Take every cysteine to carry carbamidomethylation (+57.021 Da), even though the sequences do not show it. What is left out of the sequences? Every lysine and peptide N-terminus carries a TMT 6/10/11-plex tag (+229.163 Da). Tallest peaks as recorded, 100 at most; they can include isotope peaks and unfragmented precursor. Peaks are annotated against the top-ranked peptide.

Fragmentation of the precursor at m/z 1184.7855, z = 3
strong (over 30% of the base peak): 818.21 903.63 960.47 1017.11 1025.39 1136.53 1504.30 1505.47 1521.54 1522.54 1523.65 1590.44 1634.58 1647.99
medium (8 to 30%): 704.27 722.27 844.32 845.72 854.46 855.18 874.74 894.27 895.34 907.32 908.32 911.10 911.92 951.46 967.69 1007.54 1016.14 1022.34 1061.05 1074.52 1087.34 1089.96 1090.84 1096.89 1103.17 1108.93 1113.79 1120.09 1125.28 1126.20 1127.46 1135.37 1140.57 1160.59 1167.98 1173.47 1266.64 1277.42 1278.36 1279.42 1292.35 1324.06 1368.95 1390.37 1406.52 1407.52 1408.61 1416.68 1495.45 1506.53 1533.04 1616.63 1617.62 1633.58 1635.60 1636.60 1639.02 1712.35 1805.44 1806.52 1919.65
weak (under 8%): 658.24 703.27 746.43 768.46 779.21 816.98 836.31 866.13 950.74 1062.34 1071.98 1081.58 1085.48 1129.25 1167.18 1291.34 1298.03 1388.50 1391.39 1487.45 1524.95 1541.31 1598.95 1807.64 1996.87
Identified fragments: y6 = 703.27 | y7 = 818.21 | y11 = 1291.34 | y12 = 1406.52 | y13 = 1521.54 | y14 = 1634.58 | y17 = 1919.65 | y17^2+ = 960.47 | b4 = 722.27 | b5 = 779.21 | b6 = 836.31 | b7 = 907.32 | b8 = 1022.34 | b13 = 1633.58 | b15 = 1805.44 | b15^2+ = 903.63 | y12-H2O = 1388.50 | b4-H2O = 704.27 | b11-H3PO4 = 1277.42 | b12-NH3 = 1487.45 | b15-H3PO4^2+ = 854.46 | b15-H2O^2+ = 894.27 | b16-H3PO4^2+ = 911.10 | b17-H2O^2+ = 1007.54 | y18^2+ or b18-H3PO4^2+ = 1025.39 | b7 isotope = 908.32 | b11-H3PO4 isotope = 1278.36 | y14 isotope = 1635.60
Hits:
- M(+15.99)ESEGGADDS(+79.97)AEEGDLLDDDDNEDRGDDQL (confidence 99%)
Modifications: oxidation on M1 and phosphorylation on S10
Molecular formula: C131[13C]4H208N36[15N]O71PS
Calculated mass: 3551.3366 Da
Mass error: -0.5 ppm
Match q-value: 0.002
Source protein: Heterogeneous nuclear ribonucleoproteins C1/C2 (HNRNPC, P07910)
Position in protein: 251-280
Protein's organism: Homo sapiens
Precursor neutral mass: 3551.335 Da
Order not fixed by the main ion series: M1-E4, D9-E13, G14-D15, D20-E23, R25-L30

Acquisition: Sample source (organism): Homo sapiens. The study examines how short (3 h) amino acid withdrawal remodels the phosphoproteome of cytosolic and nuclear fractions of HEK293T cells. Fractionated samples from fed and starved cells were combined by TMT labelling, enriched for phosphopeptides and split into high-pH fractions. The sample: strain: HEK293T; material: cells; extract: phosphopeptide enrichment (Fe-NTA); fraction: 1. Protease for the digest: trypsin. Acquired on Orbitrap Fusion Lumos with CID. Fragment m/z values are accurate only to about 0.5.